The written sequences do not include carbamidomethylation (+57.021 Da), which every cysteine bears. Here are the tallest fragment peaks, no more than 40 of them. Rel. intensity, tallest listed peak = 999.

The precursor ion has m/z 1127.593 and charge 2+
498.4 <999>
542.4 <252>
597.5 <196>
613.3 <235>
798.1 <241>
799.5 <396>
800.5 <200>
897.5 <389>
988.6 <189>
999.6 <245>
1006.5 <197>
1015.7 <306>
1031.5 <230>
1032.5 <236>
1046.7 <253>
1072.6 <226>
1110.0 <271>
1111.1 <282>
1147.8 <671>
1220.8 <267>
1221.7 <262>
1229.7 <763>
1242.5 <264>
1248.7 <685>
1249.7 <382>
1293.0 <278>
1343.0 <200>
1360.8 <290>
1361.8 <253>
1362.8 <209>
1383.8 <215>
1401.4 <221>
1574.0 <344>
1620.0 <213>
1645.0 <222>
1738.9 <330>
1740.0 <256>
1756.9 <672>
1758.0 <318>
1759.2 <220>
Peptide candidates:
1) LFDFLGSLLTTCSSDVPLLR (probable, 90%)
Formula: C102H164N24O31S; Explained intensity: 48%; Bonds covered: 7 of 19; Protein: E3 ubiquitin-protein ligase HERC2 (HERC2, O95714); Taxon: Homo sapiens; Precursor neutral mass: 2253.171 Da
Peak labels:
- 498.4: y4
- 597.5: y5
- 799.5: y7
- 1046.7: y9
- 1147.8: y10
- 1248.7: y11
- 1361.8: y12
- 1006.5: b9
- 1756.9: b16
- 988.6: b9-18
- 1738.9: b16-18
- 800.5: y7+i
- 1249.7: y11+i
- 1362.8: y12+i
- 1740.0: b16-18+i
- 1758.0: b16+i

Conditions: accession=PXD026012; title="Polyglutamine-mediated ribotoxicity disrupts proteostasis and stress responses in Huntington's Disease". Species listed for the study: Homo sapiens and Mus musculus. The sample: method: CID, ion trap MS/MS peak list (MaxQuant). The proteins underwent trypsin digestion. Expect fragment mass errors of up to 0.5 m/z.